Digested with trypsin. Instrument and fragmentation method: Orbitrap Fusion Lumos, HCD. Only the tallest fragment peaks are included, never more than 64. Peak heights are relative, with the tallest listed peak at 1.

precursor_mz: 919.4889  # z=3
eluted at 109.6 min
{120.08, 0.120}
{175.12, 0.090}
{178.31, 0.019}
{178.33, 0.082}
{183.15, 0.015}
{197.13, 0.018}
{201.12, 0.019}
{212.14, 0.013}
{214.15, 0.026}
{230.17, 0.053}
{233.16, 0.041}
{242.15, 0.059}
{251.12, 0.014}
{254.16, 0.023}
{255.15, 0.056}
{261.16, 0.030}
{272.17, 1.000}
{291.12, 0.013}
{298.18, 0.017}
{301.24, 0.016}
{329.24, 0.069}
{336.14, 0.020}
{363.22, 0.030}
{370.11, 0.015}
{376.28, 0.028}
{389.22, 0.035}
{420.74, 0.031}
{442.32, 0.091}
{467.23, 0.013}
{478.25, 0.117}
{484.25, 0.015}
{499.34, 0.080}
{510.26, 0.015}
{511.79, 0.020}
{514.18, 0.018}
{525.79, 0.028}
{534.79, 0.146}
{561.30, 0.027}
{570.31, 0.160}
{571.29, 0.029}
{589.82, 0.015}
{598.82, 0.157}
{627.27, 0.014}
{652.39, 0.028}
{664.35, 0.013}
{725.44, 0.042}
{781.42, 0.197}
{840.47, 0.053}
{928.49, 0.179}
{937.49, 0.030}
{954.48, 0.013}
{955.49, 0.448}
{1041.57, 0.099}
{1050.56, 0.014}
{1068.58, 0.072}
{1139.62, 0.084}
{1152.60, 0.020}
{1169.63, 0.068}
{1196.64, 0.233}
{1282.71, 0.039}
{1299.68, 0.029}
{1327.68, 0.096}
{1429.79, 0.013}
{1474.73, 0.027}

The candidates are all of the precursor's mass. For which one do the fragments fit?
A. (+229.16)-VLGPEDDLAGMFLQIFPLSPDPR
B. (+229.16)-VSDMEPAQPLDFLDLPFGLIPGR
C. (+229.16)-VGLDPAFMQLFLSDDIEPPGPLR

A - (+229.16)-VLGPEDDLAGMFLQIFPLSPDPR. Looking at matched b and y ions, we get 21 for A, 2 for B and 3 for C.

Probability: 99%
Marked peaks: 175.12 is y1, 272.17 is y2, 484.25 is y4, 571.29 is y5, 781.42 is y7, 928.49 is y8, 1041.57 is y9, 1169.63 is y10, 1282.71 is y11, 1429.79 is y12, 329.24 is b1, 442.32 is b2, 499.34 is b3, 725.44 is b5, 840.47 is b6, 955.49 is b7, 1068.58 is b8, 1139.62 is b9, 1196.64 is b10, 1327.68 is b11, 1474.73 is b12, 254.16 is y2-H2O, 255.15 is y2-NH3, 467.23 is y4-NH3, 1152.60 is y10-NH3, 937.49 is b7-H2O, 1050.56 is b8-H2O, 301.24 is a1, 1299.68 is a11, 201.12 is internal LS, 214.15 is internal LQ-CO, 233.16 is internal FL-CO, 242.15 is internal LQ, 261.16 is internal FL, 298.18 is internal PLS, 336.14 is internal GMF, 389.22 is internal FLQ, 510.26 is internal PLSPD, 120.08 is F immonium, 230.17 is whole tag